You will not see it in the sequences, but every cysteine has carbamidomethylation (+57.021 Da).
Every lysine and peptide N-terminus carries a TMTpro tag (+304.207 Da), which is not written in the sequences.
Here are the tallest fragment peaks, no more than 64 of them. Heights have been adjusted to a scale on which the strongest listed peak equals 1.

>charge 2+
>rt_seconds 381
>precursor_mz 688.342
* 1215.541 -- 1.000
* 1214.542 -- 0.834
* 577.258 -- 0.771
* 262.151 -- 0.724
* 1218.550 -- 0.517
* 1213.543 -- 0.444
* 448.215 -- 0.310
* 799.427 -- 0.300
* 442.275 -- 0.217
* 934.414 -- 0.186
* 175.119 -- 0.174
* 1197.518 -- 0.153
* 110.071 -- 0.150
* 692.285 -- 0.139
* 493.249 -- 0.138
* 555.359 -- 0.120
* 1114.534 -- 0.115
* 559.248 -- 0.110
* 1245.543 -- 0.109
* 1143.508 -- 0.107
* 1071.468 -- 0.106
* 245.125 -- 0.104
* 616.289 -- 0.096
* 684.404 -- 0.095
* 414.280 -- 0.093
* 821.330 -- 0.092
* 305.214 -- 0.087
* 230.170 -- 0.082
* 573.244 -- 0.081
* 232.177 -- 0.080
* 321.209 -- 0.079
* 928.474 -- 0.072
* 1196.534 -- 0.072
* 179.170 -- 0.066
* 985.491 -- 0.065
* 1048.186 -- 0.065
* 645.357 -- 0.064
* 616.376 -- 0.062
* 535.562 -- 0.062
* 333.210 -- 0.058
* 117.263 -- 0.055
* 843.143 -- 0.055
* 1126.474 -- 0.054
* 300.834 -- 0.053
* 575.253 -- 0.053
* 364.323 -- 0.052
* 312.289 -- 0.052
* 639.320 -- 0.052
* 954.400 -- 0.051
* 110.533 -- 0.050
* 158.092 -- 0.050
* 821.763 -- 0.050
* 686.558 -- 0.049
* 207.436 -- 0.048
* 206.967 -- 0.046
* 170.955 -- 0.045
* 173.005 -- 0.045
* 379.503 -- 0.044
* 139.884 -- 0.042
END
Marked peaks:
- y5, 577.258
- y2, 262.151
- y4, 448.215
- b4, 799.427
- b1, 442.275
- y8, 934.414
- y1, 175.119
- imm H, 110.071
- y6, 692.285
- b6++, 493.249
- b2, 555.359
- b7, 1114.534
- y5-H2O, 559.248
- y2-NH3, 245.125
- b3, 684.404
- a1, 414.280
- y7, 821.330
- intact tag, 305.214
- b5, 928.474
- b6, 985.491
- y1-NH3, 158.092
ID: HIEDEGESR [0.99]
Calculated monoisotopic mass: 1374.6700 Da
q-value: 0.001
Species: Mus musculus
Precursor neutral mass: 1374.669 Da

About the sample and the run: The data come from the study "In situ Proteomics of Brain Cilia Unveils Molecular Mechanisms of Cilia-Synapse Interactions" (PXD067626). The analysed material came from Mus musculus. Sample conditions: extract: streptavidin-enriched biotinylated proteins; fraction: fraction 1. The digesting enzyme was trypsin. How were the ions fragmented? By HCD.